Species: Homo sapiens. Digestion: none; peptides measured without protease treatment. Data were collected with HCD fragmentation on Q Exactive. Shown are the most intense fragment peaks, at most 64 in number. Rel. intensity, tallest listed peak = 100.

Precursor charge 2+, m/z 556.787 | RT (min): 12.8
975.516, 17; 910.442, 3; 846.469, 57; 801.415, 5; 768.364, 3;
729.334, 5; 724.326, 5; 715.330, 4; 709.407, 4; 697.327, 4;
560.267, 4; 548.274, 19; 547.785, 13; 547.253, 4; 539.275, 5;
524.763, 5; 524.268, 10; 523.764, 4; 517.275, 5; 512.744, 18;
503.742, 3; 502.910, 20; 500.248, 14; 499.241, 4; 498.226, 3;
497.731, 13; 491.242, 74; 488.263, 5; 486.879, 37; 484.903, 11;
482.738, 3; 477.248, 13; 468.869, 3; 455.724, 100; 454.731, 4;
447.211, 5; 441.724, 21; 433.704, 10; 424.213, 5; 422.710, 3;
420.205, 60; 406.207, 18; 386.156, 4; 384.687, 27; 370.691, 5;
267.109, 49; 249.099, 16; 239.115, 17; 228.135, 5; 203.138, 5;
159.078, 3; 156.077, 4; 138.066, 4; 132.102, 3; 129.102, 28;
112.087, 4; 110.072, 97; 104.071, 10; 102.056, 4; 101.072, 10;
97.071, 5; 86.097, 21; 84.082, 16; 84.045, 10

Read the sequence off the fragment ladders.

Precursor m/z 556.787 at 2+ works out to 1111.559 Da neutral mass.

y ladder as read from the C-terminus, with water plus a proton (19.018) as the base:
y1 132.102: +113.084 = L/I
y2 203.138: +71.036 = A
y 709.407: +506.269 = a gap, left open
y 846.469: +137.062 = H
y 975.516: +129.047 = E
MH+ - last y ion: 137.05 = H

The b ions, taken from the N-terminus, build up from a proton (1.007):
b2 267.109: +266.102 = a gap, perhaps E + H
b4 560.267: +293.158 = a gap, perhaps H + R
b5 697.327: +137.060 = H
b6 768.364: +71.037 = A
b8 910.442: +142.078 = perhaps A + A
From: last b ion; to: whole peptide (MH+ - H2O); difference: 184.11 = a gap, perhaps A + L/I

Across the two ladders, b 560.267 to the complement of y 709.407: 156.10 = R

Combined: HEHRHA[142.078 Da]AL. These steps give only the mass of each gap. L = Leu or Ile.

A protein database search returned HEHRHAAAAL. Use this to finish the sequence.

Gap 142.078 -> AA (142.074)
Whole peptide: calculated 1111.564 Da, measured 1111.559.

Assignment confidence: fairly high
Annotated peaks:
| m/z | ion |
|---|---|
| 455.724 | b8++ |
| 110.072 | imm. H |
| 491.242 | b9++ |
| 420.205 | b7++ |
| 846.469 | y8 |
| 267.109 | b2 |
| 384.687 | b6++ |
| 86.097 | imm. L/I |
| 548.274 | precursor-NH3++ |
| 975.516 | y9 |
| 239.115 | a2 |
| 249.099 | b2-H2O |
| 547.785 | precursor-H2O++ |
| 84.045 | imm. E-H2O |
| 488.263 | y9++ |
| 447.211 | b8-NH3++ |
| 203.138 | y2 |
| 102.056 | imm. E |
| 112.087 | imm. R-NH3 |
| 386.156 | b3-H2O |
| 709.407 | y7 |
| 697.327 | b5 |
| 560.267 | b4 |
| 768.364 | b6 |
| 132.102 | y1 |
| 910.442 | b8 |